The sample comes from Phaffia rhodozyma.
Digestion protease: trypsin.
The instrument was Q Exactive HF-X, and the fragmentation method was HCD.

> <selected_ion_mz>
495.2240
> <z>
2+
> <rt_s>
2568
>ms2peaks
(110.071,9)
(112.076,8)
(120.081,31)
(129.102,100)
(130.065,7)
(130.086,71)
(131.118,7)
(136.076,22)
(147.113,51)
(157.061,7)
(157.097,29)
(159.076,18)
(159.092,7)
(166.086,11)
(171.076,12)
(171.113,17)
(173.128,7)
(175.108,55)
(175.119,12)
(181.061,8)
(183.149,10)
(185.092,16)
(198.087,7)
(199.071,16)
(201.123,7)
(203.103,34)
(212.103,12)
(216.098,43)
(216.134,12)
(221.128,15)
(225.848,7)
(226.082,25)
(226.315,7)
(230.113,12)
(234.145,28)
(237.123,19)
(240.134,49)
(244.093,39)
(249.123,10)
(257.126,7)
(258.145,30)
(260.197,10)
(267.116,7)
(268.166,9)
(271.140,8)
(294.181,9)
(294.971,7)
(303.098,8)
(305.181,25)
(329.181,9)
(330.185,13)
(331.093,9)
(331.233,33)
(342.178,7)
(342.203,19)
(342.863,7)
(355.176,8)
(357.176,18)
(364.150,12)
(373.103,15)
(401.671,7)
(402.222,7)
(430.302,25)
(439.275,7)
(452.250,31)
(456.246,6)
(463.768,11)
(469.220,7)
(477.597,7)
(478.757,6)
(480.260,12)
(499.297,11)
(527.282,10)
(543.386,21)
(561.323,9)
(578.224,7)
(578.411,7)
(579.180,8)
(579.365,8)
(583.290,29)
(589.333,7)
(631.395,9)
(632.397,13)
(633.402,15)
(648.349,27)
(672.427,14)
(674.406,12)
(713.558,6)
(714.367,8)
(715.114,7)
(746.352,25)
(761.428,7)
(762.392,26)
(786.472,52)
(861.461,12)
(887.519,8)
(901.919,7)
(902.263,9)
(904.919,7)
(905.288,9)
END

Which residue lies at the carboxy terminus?
Lysine (K).

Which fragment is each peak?
y1 (147.113); y2 (234.145); y3 (305.181); y4 (452.250); y5 (583.290); y6 (746.352); b2 (244.093); y1-H2O (129.102); y1-NH3 (130.086); y2-H2O (216.134); b2-H2O (226.082); a2 (216.098); immonium F (120.081); immonium Y (136.076)

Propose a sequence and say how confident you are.
NEYMFASK
Reliability: 0.99
Alternative assignments: nothing close
Probably co-isolated: TTNEIVALK, charge 2, m/z 494.79; its peaks: b2 (203.103); y2 (260.197); y3 (331.233); y4 (430.302); y5 (543.386); y6 (672.427); y7 (786.472); y8 (887.519)